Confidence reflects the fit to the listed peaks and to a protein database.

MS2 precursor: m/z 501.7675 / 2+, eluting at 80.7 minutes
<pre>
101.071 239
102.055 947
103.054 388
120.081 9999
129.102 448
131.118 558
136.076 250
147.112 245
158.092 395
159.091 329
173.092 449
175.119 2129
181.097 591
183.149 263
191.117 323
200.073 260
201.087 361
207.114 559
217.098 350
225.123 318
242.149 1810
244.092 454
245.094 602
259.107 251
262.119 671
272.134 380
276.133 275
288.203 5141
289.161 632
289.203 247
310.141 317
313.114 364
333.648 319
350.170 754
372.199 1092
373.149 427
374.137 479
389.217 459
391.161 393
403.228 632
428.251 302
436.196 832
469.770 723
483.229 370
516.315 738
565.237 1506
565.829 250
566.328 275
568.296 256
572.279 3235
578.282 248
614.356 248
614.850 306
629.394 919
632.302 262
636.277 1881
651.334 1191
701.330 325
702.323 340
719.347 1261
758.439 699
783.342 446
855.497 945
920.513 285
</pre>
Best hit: M(ox)PELIDIR (confidence 99%)
Modifications: oxidation on M1 | Formula: C43H75N11O14S | Error: -1.1 ppm | Precursor neutral mass: 1001.520 Da | Stretches of unproven order: none
Peak assignments: 102.055 is immonium E, 158.092 is y1-NH3, 175.119 is y1, 181.097 is b2-CH4SO, 217.098 is a2, 245.094 is b2, 288.203 is y2, 310.141 is b3-CH4SO, 374.137 is b3, 403.228 is y3, 428.251 is y7^2, 469.770 is precursor-CH4SO^2, 516.315 is y4, 568.296 is int PELID, 629.394 is y5, 651.334 is b6-CH4SO, 758.439 is y6, 855.497 is y7
Further peaks fit a co-eluting peptide: IQFNESFAEM(ox)NR [z=3] - 242.149 is b2, 289.161 is y2, 389.217 is b3, 436.196 is y3, 565.237 is y4, 632.302 is b5, 636.277 is y5, 783.342 is y6

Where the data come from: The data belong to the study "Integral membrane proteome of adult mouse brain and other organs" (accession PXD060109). Origin (species): Mus musculus. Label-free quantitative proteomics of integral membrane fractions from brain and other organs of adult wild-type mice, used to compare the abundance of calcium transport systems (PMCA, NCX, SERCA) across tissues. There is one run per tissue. Conditions of this sample: genotype: wild type; material: heart; extract: integral membrane fraction (carbonate-extracted); time: adult. The digestion used trypsin.